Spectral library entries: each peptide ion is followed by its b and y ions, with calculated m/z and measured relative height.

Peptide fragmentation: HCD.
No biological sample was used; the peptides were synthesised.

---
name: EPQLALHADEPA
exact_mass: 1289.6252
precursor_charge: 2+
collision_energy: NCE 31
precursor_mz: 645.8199
peaks:
  - mz: 187.108
    intensity: 100
    annotation: "y_2"
  - mz: 227.103
    intensity: 3
    annotation: "b_2"
  - mz: 355.161
    intensity: 1
    annotation: "b_3"
  - mz: 488.248
    intensity: 1
    annotation: "b_9 2+"
  - mz: 539.282
    intensity: 2
    annotation: "b_5"
  - mz: 581.299
    intensity: 2
    annotation: "y_11 2+"
  - mz: 639.273
    intensity: 7
    annotation: "y_6"
  - mz: 752.357
    intensity: 4
    annotation: "y_7"
  - mz: 789.425
    intensity: 2
    annotation: "b_7"
  - mz: 823.394
    intensity: 8
    annotation: "y_8"
  - mz: 860.462
    intensity: 3
    annotation: "b_8"
  - mz: 936.479
    intensity: 4
    annotation: "y_9"
  - mz: 975.489
    intensity: 4
    annotation: "b_9"
  - mz: 1064.537
    intensity: 2
    annotation: "y_10"
  - mz: 1104.532
    intensity: 7
    annotation: "b_10"

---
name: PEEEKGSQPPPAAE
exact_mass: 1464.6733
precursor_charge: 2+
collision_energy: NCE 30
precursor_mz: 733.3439
peaks:
  - mz: 148.060
    intensity: 3
    annotation: "y_1"
  - mz: 219.098
    intensity: 8
    annotation: "y_2"
  - mz: 227.103
    intensity: 27
    annotation: "b_2"
  - mz: 356.145
    intensity: 19
    annotation: "b_3"
  - mz: 387.187
    intensity: 24
    annotation: "y_4"
  - mz: 484.240
    intensity: 44
    annotation: "y_5"
  - mz: 485.188
    intensity: 13
    annotation: "b_4"
  - mz: 491.727
    intensity: 7
    annotation: "b_9 2+"
  - mz: 540.254
    intensity: 16
    annotation: "b_10 2+"
  - mz: 581.293
    intensity: 100
    annotation: "y_6"
  - mz: 588.780
    intensity: 9
    annotation: "b_11 2+"
  - mz: 613.283
    intensity: 13
    annotation: "b_5"
  - mz: 624.299
    intensity: 19
    annotation: "b_12 2+"
  - mz: 659.817
    intensity: 15
    annotation: "b_13 2+"
  - mz: 670.304
    intensity: 7
    annotation: "b_6"
  - mz: 757.336
    intensity: 3
    annotation: "b_7"
  - mz: 885.395
    intensity: 49
    annotation: "b_8"
  - mz: 982.448
    intensity: 16
    annotation: "b_9"
  - mz: 1079.500
    intensity: 8
    annotation: "b_10"
  - mz: 1110.543
    intensity: 3
    annotation: "y_11"
  - mz: 1239.585
    intensity: 9
    annotation: "y_12"
  - mz: 1247.590
    intensity: 2
    annotation: "b_12"

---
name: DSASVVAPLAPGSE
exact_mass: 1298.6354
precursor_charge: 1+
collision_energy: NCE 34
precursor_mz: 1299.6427
peaks:
  - mz: 203.066
    intensity: 1
    annotation: "b_2"
  - mz: 235.092
    intensity: 4
    annotation: "y_2"
  - mz: 274.103
    intensity: 4
    annotation: "b_3"
  - mz: 292.114
    intensity: 2
    annotation: "y_3"
  - mz: 361.135
    intensity: 6
    annotation: "b_4"
  - mz: 389.167
    intensity: 100
    annotation: "y_4"
  - mz: 460.204
    intensity: 35
    annotation: "y_5"
  - mz: 559.272
    intensity: 11
    annotation: "b_6"
  - mz: 630.309
    intensity: 7
    annotation: "b_7"
  - mz: 670.341
    intensity: 23
    annotation: "y_7"
  - mz: 727.362
    intensity: 2
    annotation: "b_8"
  - mz: 741.378
    intensity: 9
    annotation: "y_8"
  - mz: 840.446
    intensity: 3
    annotation: "y_9"
  - mz: 911.483
    intensity: 2
    annotation: "b_10"

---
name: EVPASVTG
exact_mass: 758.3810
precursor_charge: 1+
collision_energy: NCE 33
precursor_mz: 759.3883
peaks:
  - mz: 177.087
    intensity: 11
    annotation: "y_2"
  - mz: 229.118
    intensity: 26
    annotation: "b_2"
  - mz: 326.171
    intensity: 18
    annotation: "b_3"
  - mz: 397.208
    intensity: 16
    annotation: "b_4"
  - mz: 484.240
    intensity: 20
    annotation: "b_5"
  - mz: 531.277
    intensity: 100
    annotation: "y_6"
  - mz: 583.309
    intensity: 11
    annotation: "b_6"

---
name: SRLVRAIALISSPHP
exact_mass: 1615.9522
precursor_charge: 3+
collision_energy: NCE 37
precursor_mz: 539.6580
peaks:
  - mz: 116.071
    intensity: 20
    annotation: "y_1"
  - mz: 244.140
    intensity: 2
    annotation: "b_2"
  - mz: 253.130
    intensity: 5
    annotation: "y_2"
  - mz: 306.701
    intensity: 3
    annotation: "b_5 2+"
  - mz: 342.219
    intensity: 1
    annotation: "b_6 2+"
  - mz: 350.182
    intensity: 2
    annotation: "y_3"
  - mz: 434.280
    intensity: 7
    annotation: "b_8 2+"
  - mz: 490.822
    intensity: 44
    annotation: "b_9 2+"
  - mz: 524.246
    intensity: 2
    annotation: "y_5"
  - mz: 547.364
    intensity: 20
    annotation: "b_10 2+"
  - mz: 590.880
    intensity: 34
    annotation: "b_11 2+"
  - mz: 612.394
    intensity: 4
    annotation: "b_5"
  - mz: 634.396
    intensity: 100
    annotation: "b_12 2+"
  - mz: 637.330
    intensity: 1
    annotation: "y_6"
  - mz: 682.922
    intensity: 6
    annotation: "b_13 2+"
  - mz: 683.431
    intensity: 5
    annotation: "b_6"
  - mz: 751.452
    intensity: 5
    annotation: "b_14 2+"

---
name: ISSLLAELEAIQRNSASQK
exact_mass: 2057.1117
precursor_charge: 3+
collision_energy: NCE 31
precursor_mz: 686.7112
peaks:
  - mz: 147.113
    intensity: 5
    annotation: "y_1"
  - mz: 201.123
    intensity: 26
    annotation: "b_2"
  - mz: 275.171
    intensity: 3
    annotation: "y_2"
  - mz: 288.155
    intensity: 14
    annotation: "b_3"
  - mz: 362.203
    intensity: 8
    annotation: "y_3"
  - mz: 401.239
    intensity: 14
    annotation: "b_4"
  - mz: 433.241
    intensity: 2
    annotation: "y_4"
  - mz: 459.741
    intensity: 1
    annotation: "y_8 2+"
  - mz: 514.324
    intensity: 2
    annotation: "b_5"
  - mz: 516.283
    intensity: 2
    annotation: "y_9 2+"
  - mz: 520.273
    intensity: 2
    annotation: "y_5"
  - mz: 551.802
    intensity: 7
    annotation: "y_10 2+"
  - mz: 616.323
    intensity: 10
    annotation: "y_11 2+"
  - mz: 634.315
    intensity: 2
    annotation: "y_6"
  - mz: 672.865
    intensity: 19
    annotation: "y_12 2+"
  - mz: 737.386
    intensity: 32
    annotation: "y_13 2+"
  - mz: 772.905
    intensity: 100
    annotation: "y_14 2+"
  - mz: 790.417
    intensity: 5
    annotation: "y_7"
  - mz: 829.447
    intensity: 73
    annotation: "y_15 2+"
  - mz: 885.989
    intensity: 15
    annotation: "y_16 2+"
  - mz: 918.475
    intensity: 7
    annotation: "y_8"
  - mz: 929.505
    intensity: 51
    annotation: "y_17 2+"
  - mz: 956.530
    intensity: 1
    annotation: "b_9"
  - mz: 973.021
    intensity: 49
    annotation: "y_18 2+"
  - mz: 1031.559
    intensity: 4
    annotation: "y_9"
  - mz: 1102.596
    intensity: 6
    annotation: "y_10"
  - mz: 1231.639
    intensity: 5
    annotation: "y_11"
  - mz: 1344.723
    intensity: 2
    annotation: "y_12"

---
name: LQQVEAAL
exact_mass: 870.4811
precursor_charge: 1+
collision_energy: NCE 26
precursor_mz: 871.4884
peaks:
  - mz: 242.150
    intensity: 35
    annotation: "b_2"
  - mz: 370.208
    intensity: 100
    annotation: "b_3"
  - mz: 403.219
    intensity: 3
    annotation: "y_4"
  - mz: 469.277
    intensity: 59
    annotation: "b_4"
  - mz: 502.287
    intensity: 9
    annotation: "y_5"
  - mz: 598.320
    intensity: 39
    annotation: "b_5"
  - mz: 630.346
    intensity: 19
    annotation: "y_6"
  - mz: 669.357
    intensity: 68
    annotation: "b_6"
  - mz: 740.394
    intensity: 79
    annotation: "b_7"

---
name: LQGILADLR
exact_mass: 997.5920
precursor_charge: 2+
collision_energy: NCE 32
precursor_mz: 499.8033
peaks:
  - mz: 175.119
    intensity: 8
    annotation: "y_1"
  - mz: 242.150
    intensity: 46
    annotation: "b_2"
  - mz: 288.203
    intensity: 100
    annotation: "y_2"
  - mz: 294.179
    intensity: 2
    annotation: "y_5 2+"
  - mz: 299.171
    intensity: 34
    annotation: "b_3"
  - mz: 403.230
    intensity: 8
    annotation: "y_3"
  - mz: 412.255
    intensity: 4
    annotation: "b_4"
  - mz: 474.267
    intensity: 19
    annotation: "y_4"
  - mz: 587.351
    intensity: 36
    annotation: "y_5"
  - mz: 700.435
    intensity: 8
    annotation: "y_6"
  - mz: 757.457
    intensity: 100
    annotation: "y_7"
  - mz: 885.515
    intensity: 5
    annotation: "y_8"

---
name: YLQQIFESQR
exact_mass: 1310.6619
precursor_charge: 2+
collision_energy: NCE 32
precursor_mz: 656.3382
peaks:
  - mz: 175.119
    intensity: 11
    annotation: "y_1"
  - mz: 277.155
    intensity: 19
    annotation: "b_2"
  - mz: 303.178
    intensity: 5
    annotation: "y_2"
  - mz: 333.664
    intensity: 2
    annotation: "y_5 2+"
  - mz: 390.210
    intensity: 33
    annotation: "y_3"
  - mz: 405.213
    intensity: 19
    annotation: "b_3"
  - mz: 518.265
    intensity: 2
    annotation: "y_8 2+"
  - mz: 519.252
    intensity: 30
    annotation: "y_4"
  - mz: 533.272
    intensity: 10
    annotation: "b_4"
  - mz: 646.356
    intensity: 3
    annotation: "b_5"
  - mz: 666.321
    intensity: 100
    annotation: "y_5"
  - mz: 779.405
    intensity: 59
    annotation: "y_6"
  - mz: 907.463
    intensity: 61
    annotation: "y_7"
  - mz: 1035.522
    intensity: 45
    annotation: "y_8"
  - mz: 1148.606
    intensity: 4
    annotation: "y_9"